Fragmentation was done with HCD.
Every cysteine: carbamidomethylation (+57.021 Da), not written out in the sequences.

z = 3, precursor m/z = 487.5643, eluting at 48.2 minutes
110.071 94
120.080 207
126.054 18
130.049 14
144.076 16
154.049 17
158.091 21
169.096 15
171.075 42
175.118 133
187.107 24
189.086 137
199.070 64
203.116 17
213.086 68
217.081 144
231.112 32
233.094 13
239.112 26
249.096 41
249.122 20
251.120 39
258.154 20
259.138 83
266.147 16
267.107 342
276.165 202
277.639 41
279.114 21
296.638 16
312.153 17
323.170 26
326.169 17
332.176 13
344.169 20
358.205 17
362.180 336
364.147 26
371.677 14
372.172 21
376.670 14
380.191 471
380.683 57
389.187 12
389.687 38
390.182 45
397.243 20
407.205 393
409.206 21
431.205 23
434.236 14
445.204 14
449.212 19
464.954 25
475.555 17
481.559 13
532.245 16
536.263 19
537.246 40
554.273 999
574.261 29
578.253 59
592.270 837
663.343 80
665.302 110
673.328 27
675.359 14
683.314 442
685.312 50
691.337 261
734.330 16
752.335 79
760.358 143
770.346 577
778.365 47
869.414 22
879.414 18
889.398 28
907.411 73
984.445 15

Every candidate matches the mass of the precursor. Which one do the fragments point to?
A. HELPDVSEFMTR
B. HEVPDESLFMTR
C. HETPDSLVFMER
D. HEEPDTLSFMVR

Answer: A
Totals of matched b and y ions: 17 for A, 8 for B, 3 for C and 3 for D.

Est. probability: 99%
What each peak is:
554.273 y4
592.270 b5
770.346 y6
380.191 b3
683.314 y5
407.205 y3
267.107 b2
362.180 b3-H2O
691.337 b6
120.080 immonium F
276.165 y2
217.081 internal-SE
760.358 b7-H2O
189.086 internal-SE-CO
175.118 y1
665.302 y5-H2O
110.071 immonium H
259.138 y2-NH3
663.343 a6
752.335 y6-H2O
907.411 b8
213.086 internal-PD
199.070 internal-SE-H2O
380.683 b7-H2O 2+
778.365 b7
390.182 y3-NH3
277.639 y4 2+
249.096 b2-H2O
537.246 y4-NH3
251.120 internal-FM-CO
389.687 b7 2+
574.261 b5-H2O
889.398 b8-H2O
673.328 b6-H2O
239.112 a2
364.147 internal-SEF
187.107 internal-VS
869.414 y7
158.091 y1-NH3
279.114 internal-FM
258.154 y2-H2O
536.263 y4-H2O
879.414 a8
312.153 internal-PDV
326.169 internal-LPD
296.638 b5 2+
532.245 y9-H2O 2+
169.096 internal-VS-H2O
984.445 y8
376.670 y6-H2O 2+
445.204 b8-H2O 2+
233.094 internal-MT
481.559 parent-H2O 3+